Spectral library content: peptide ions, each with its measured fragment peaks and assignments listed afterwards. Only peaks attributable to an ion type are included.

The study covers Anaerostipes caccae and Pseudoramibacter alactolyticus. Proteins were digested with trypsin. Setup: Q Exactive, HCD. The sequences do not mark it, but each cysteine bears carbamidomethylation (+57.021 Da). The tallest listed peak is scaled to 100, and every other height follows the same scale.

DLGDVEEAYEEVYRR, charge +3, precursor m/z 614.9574
m/z:136.076, relInt:11.3, assignment:imm. Y
m/z:143.117, relInt:2.9, assignment:int. LG-CO
m/z:171.113, relInt:2.1, assignment:int. LG
m/z:175.119, relInt:8.0, assignment:y1
m/z:201.124, relInt:82.0, assignment:a2
m/z:229.119, relInt:14.5, assignment:b2
m/z:259.093, relInt:2.0, assignment:int. EE
m/z:272.125, relInt:2.6, assignment:int. GDV
m/z:286.139, relInt:3.9, assignment:b3
m/z:361.700, relInt:1.8, assignment:y5++
m/z:401.168, relInt:4.0, assignment:b4
m/z:477.252, relInt:2.2, assignment:y3-NH3
m/z:507.756, relInt:2.8, assignment:y7++
m/z:543.271, relInt:9.1, assignment:y8++
m/z:593.350, relInt:3.2, assignment:y4
m/z:607.796, relInt:11.1, assignment:y9++
m/z:663.312, relInt:2.8, assignment:y10-H2O++
m/z:672.316, relInt:22.1, assignment:y10++
m/z:705.375, relInt:2.5, assignment:y5-NH3
m/z:721.850, relInt:38.2, assignment:y11++
m/z:779.363, relInt:13.2, assignment:y12++
m/z:798.875, relInt:4.6, assignment:y13-H2O++
m/z:807.875, relInt:100.0, assignment:y13++
m/z:834.405, relInt:5.0, assignment:y6-NH3
m/z:997.470, relInt:4.6, assignment:y7-NH3
m/z:1014.489, relInt:2.0, assignment:y7
m/z:1068.513, relInt:5.3, assignment:y8-NH3
m/z:1085.542, relInt:1.9, assignment:y8
m/z:1197.559, relInt:4.1, assignment:y9-NH3
Chance of being right: 99%

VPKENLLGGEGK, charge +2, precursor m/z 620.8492
m/z:86.097, relInt:34.2, assignment:imm. L/I
m/z:129.102, relInt:74.3, assignment:y1-H2O
m/z:130.086, relInt:6.1, assignment:y1-NH3
m/z:147.112, relInt:15.4, assignment:y1
m/z:169.133, relInt:28.0, assignment:a2
m/z:186.124, relInt:6.3, assignment:y2-H2O
m/z:187.107, relInt:16.6, assignment:y2-NH3
m/z:197.128, relInt:14.1, assignment:b2
m/z:204.134, relInt:41.4, assignment:y2
m/z:226.155, relInt:34.4, assignment:int. PK
m/z:244.092, relInt:3.6, assignment:int. EN
m/z:307.212, relInt:3.6, assignment:b3-H2O
m/z:315.167, relInt:4.7, assignment:y3-H2O
m/z:325.223, relInt:7.4, assignment:b3
m/z:333.177, relInt:3.2, assignment:y3
m/z:355.197, relInt:8.4, assignment:int. PKE
m/z:357.176, relInt:5.5, assignment:int. ENL
m/z:390.197, relInt:7.7, assignment:y4
m/z:447.220, relInt:33.2, assignment:y5
m/z:454.267, relInt:6.3, assignment:b4
m/z:469.237, relInt:4.1, assignment:int. PKEN
m/z:522.789, relInt:21.0, assignment:y10++
m/z:542.291, relInt:3.2, assignment:y6-H2O
m/z:560.304, relInt:22.6, assignment:y6
m/z:562.801, relInt:9.7, assignment:y11-NH3++
m/z:571.313, relInt:100.0, assignment:y11++
m/z:611.838, relInt:3.4, assignment:precursor-H2O++
m/z:673.383, relInt:7.9, assignment:y7
m/z:695.404, relInt:8.0, assignment:int. PKENLL
m/z:787.431, relInt:19.5, assignment:y8
m/z:898.458, relInt:6.8, assignment:y9-H2O
m/z:899.441, relInt:5.4, assignment:y9-NH3
m/z:916.473, relInt:49.7, assignment:y9
m/z:1044.564, relInt:38.7, assignment:y10
m/z:1094.593, relInt:3.3, assignment:b11
m/z:1141.629, relInt:10.7, assignment:y11
Chance of being right: 99%

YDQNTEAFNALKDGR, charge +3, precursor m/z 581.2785
m/z:120.081, relInt:26.0, assignment:imm. F
m/z:136.076, relInt:100.0, assignment:imm. Y
m/z:175.118, relInt:12.6, assignment:y1
m/z:216.098, relInt:15.0, assignment:int. NT
m/z:232.140, relInt:41.5, assignment:y2
m/z:244.092, relInt:15.0, assignment:int. DQ
m/z:251.103, relInt:18.5, assignment:a2
m/z:279.098, relInt:15.3, assignment:b2
m/z:347.167, relInt:13.2, assignment:y3
m/z:414.234, relInt:22.3, assignment:int. LKDG
m/z:460.750, relInt:8.1, assignment:y8++
m/z:475.263, relInt:23.6, assignment:y4
m/z:496.274, relInt:20.5, assignment:y9++
m/z:560.794, relInt:19.9, assignment:y10++
m/z:588.348, relInt:19.1, assignment:y5
m/z:611.315, relInt:10.2, assignment:y11++
m/z:668.334, relInt:9.5, assignment:y12++
m/z:668.840, relInt:10.5, assignment:y12++ isotope
m/z:723.857, relInt:19.2, assignment:y13-NH3++
m/z:773.423, relInt:27.9, assignment:y7
m/z:789.881, relInt:8.9, assignment:y14++
m/z:790.384, relInt:11.1, assignment:y14++ isotope
m/z:920.501, relInt:36.2, assignment:y8
m/z:991.535, relInt:26.4, assignment:y9
m/z:1120.570, relInt:10.5, assignment:y10
Chance of being right: 99%

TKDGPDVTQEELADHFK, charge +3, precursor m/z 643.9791
m/z:147.113, relInt:31.6, assignment:y1
m/z:230.150, relInt:25.6, assignment:b2
m/z:294.181, relInt:27.3, assignment:y2
m/z:301.152, relInt:90.6, assignment:int. KDG
m/z:431.241, relInt:42.5, assignment:y3
m/z:546.267, relInt:31.5, assignment:y4
m/z:550.256, relInt:24.0, assignment:y9-NH3++
m/z:614.285, relInt:70.6, assignment:b6
m/z:617.305, relInt:86.4, assignment:y5
m/z:713.348, relInt:70.6, assignment:b7
m/z:730.389, relInt:95.0, assignment:y6
m/z:764.859, relInt:24.5, assignment:y13++
m/z:796.385, relInt:24.6, assignment:b8-H2O
m/z:842.384, relInt:31.0, assignment:y15-NH3++
m/z:859.431, relInt:56.5, assignment:y7
m/z:988.469, relInt:100.0, assignment:y8
m/z:1099.506, relInt:49.3, assignment:y9-NH3
m/z:1116.534, relInt:30.3, assignment:y9
m/z:1217.578, relInt:39.4, assignment:y10
Chance of being right: 99%

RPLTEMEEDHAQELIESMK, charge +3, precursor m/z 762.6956
m/z:175.119, relInt:42.0, assignment:b3-H2O++
m/z:278.153, relInt:28.9, assignment:y2
m/z:365.185, relInt:36.7, assignment:y3
m/z:494.231, relInt:26.7, assignment:y4
m/z:619.778, relInt:51.9, assignment:b10++
m/z:756.704, relInt:27.5, assignment:precursor-H2O+++
m/z:757.028, relInt:25.3, assignment:precursor-NH3+++
m/z:783.842, relInt:90.0, assignment:b13++
m/z:840.392, relInt:67.6, assignment:b14++
m/z:896.942, relInt:22.3, assignment:b15++
m/z:960.471, relInt:36.0, assignment:y8-NH3
m/z:977.500, relInt:24.6, assignment:y8
m/z:986.463, relInt:36.2, assignment:b8
m/z:1048.545, relInt:52.1, assignment:y9
m/z:1101.493, relInt:100.0, assignment:b9
Chance of being right: 99%